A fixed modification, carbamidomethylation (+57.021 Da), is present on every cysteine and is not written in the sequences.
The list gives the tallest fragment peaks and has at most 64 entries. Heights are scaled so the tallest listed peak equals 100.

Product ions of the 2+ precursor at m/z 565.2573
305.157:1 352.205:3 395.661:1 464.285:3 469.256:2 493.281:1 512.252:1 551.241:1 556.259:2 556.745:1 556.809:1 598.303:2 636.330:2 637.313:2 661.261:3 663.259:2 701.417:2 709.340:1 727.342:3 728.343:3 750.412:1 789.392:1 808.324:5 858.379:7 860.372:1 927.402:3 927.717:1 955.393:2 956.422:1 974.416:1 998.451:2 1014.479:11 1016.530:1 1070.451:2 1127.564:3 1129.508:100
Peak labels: y3 = 469.26, y4 = 598.30, y5 = 727.34, y6 = 858.38, y7 = 1014.48, b5 = 661.26, b6 = 808.32, b7 = 955.39, y2-NH3 = 305.16, y5-H2O = 709.34, b6-H2O++ = 395.66, a7 = 927.40, precursor-H2O++ = 556.26, precursor-NH3++ = 556.75, precursor = 1129.51
Leading candidate: DRMEEFFR [near certain, 99%]
Modifications: none
Precursor mass error: -1.9 ppm
Share of listed intensity explained: 80%
Source protein: Zona pellucida-binding protein 2 (Zpbp2, Q6X786)
Residues: 238-245
Protein's organism: Mus musculus
Precursor neutral mass: 1128.500 Da
Residues the ladder does not order: none

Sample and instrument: The origin of the sample is Mus musculus. Sample conditions: material: sperm from caudal epididymis; time: 8 weeks old; multiplexed genotypes: Tmem232 knockout and wild type. The sample was digested using trypsin. Measurements were performed with timsTOF Pro as the instrument. Note that fragments of known charge are reported as if singly charged.